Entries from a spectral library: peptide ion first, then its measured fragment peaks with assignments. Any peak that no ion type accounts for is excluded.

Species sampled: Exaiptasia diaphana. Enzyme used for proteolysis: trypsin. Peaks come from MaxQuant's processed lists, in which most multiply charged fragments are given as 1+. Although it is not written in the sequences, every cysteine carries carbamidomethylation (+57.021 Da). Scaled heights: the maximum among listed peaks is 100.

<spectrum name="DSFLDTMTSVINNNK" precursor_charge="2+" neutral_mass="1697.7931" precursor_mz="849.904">
<MZ>120.0810 129.1021 244.1293 332.1242 350.1343 375.1985 489.2425 602.3258 661.2777 679.2949 701.3952 788.4297 889.4745 1020.5170 1121.5599 1218.5760 1236.5864</MZ>
<rel_int>38.17 6.08 100.00 50.30 23.59 8.35 25.80 33.84 6.95 7.86 6.78 27.41 42.74 26.62 27.77 14.70 64.20</rel_int>
<label>"imm. F" "y1-H2O" "y2-NH3" "b3-H2O" "b3" "y3" "y4" "y5" "b6-H2O" "b6" "y6" "y7" "y8" "y9" "y10" "y11-H2O" "y11"</label>
</spectrum>
Conf.: very strong, 99%

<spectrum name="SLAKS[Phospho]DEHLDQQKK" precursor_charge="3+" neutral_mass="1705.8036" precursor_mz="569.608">
<MZ>110.0722 129.1030 130.0870 147.1137 173.1293 201.1244 244.1664 275.2092 531.3271 584.3046 646.3557 704.8650 759.4401 1209.5933 1337.6892</MZ>
<rel_int>44.85 100.00 20.37 23.05 74.56 18.35 22.69 4.35 3.54 4.61 9.11 6.15 9.45 18.59 3.10</rel_int>
<label>"imm. H" "y1-H2O" "y1-NH3" "y1" "a2" "b2" "a3" "y2" "y4" "b6-H3PO4" "y5" "y12-H3PO4++" "y6" "y10-H3PO4" "y11-H3PO4"</label>
</spectrum>
Conf.: very strong, 99%

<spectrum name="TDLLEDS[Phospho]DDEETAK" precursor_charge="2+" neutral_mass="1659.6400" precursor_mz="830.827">
<MZ>129.1023 130.0857 147.1129 189.0869 199.1805 201.1235 215.1385 217.0819 218.1500 227.1755 229.1183 243.1338 245.0779 302.1711 312.1548 319.1976 330.1660 342.2004 356.2182 415.2540 425.2397 443.2501 448.2406 554.2833 559.2766 572.2936 577.2824 609.7040 657.2441 692.3103 713.7889 807.3367 876.3583 974.3332 991.3849 1089.3624 1120.4261 1200.3925 1218.4022 1233.5116 1331.4866 1346.6049 1444.5728</MZ>
<rel_int>3.12 1.68 7.98 3.70 9.58 1.91 2.51 35.67 6.24 7.62 3.71 7.17 2.34 8.23 5.50 14.15 100.00 1.68 1.93 9.42 2.16 13.17 7.73 1.86 2.20 4.33 8.20 2.39 2.19 10.05 1.78 9.66 12.04 15.20 76.71 32.40 66.80 69.34 26.46 39.87 48.80 5.32 17.46</rel_int>
<label>"y1-H2O" "y1-NH3" "y1" "a2" "int(LL-CO)" "y2-NH3" "int(LE-CO)" "b2" "y2" "int(LL)" "int(DL)" "int(LE)" "int(ED)" "a3" "b3-H2O" "y3" "b3" "int(DLL)" "int(LLE)" "a4" "b4-H2O" "b4" "y4" "b5-H2O" "y5-H2O" "b5" "y5" "y10++" "y11-H2O++" "y6" "y12-H2O++" "y7" "y8-H3PO4" "y8" "y9-H3PO4" "y9" "y10-H3PO4" "y10-H2O" "y10" "y11-H3PO4" "y11" "y12-H3PO4" "y12"</label>
</spectrum>
Conf.: very strong, 99%